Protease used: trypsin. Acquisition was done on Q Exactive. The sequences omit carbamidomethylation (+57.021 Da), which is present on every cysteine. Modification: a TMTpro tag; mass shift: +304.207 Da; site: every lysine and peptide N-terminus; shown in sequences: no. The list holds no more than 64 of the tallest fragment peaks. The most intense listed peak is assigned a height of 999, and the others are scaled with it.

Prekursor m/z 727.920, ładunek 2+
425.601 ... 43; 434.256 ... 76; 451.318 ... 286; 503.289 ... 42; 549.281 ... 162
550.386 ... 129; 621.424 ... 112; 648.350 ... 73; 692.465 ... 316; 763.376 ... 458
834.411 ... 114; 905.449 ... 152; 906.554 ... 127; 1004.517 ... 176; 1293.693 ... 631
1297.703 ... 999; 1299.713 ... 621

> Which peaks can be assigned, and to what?
m/z 451.32: y1 +K
m/z 550.39: y2 +V
m/z 621.42: y3 +A
m/z 692.47: y4 +A
m/z 906.55: y6 +VD
m/z 434.26: b1 +E
m/z 549.28: b2 +D
m/z 648.35: b3 +V
m/z 763.38: b4 +D
m/z 834.41: b5 +A
m/z 905.45: b6 +A
m/z 1004.52: b7 +V

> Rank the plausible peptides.
EDVDAAVK
Probability correct: 99%
Runners-up: nothing close

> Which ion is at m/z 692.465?
m/z: 692.465 | Ion: y4 | Description: the last 4 residues (AAVK), charge 1+

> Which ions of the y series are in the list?
y1, y2, y3, y4 and y6.

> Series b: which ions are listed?
b1, b2, b3, b4, b5, b6 and b7.

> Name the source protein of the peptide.
Bifunctional glutamate/proline--tRNA ligase (EPRS1, P07814), residues 775 to 782.